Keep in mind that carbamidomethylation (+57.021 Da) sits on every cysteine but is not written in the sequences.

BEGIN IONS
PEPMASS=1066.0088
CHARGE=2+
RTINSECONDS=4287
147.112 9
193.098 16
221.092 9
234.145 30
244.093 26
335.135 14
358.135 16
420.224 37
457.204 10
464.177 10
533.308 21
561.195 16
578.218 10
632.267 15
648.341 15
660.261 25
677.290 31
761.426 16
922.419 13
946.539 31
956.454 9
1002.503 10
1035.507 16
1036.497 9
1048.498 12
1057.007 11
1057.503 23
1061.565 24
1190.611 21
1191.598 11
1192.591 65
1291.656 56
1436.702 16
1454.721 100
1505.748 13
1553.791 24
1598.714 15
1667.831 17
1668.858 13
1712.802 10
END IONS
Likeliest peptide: GYNENVYTEDGKLDIWSK
How sure: secure, 99%
PTMs: none
Chemical formula: C95H139N23O33
Error: +5.9 ppm
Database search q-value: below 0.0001
Protein: Mediator of RNA polymerase II transcription subunit 27 (MED27, Q6P2C8)
Protein positions: 216-233
Observed mass: 2130.003 Da
Residues the ladder does not order: G1-Y2, G11-K12
Ions assigned: 147.112 = y1, 193.098 = a2, 221.092 = b2, 234.145 = y2, 244.093 = internal NE, 335.135 = b3, 358.135 = internal NEN, 420.224 = y3, 457.204 = internal NENV, 464.177 = b4, 533.308 = y4, 561.195 = b5-NH3, 578.218 = b5, 648.341 = y5, 660.261 = b6-NH3, 677.290 = b6, 761.426 = y6, 946.539 = y8, 1057.007 = precursor-H2O++, 1057.503 = precursor-NH3++, 1061.565 = y9, 1190.611 = y10, 1291.656 = y11, 1436.702 = y12-H2O, 1454.721 = y12, 1553.791 = y13, 1598.714 = b14, 1667.831 = y14

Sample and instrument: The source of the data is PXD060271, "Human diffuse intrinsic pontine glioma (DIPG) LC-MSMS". Taxon: Homo sapiens. Recorded for this sample: material: cells; extract: anti-Flag immunoprecipitation. Digest: trypsin. The mass spectrometer used was Q Exactive HF, with HCD as the fragmentation method.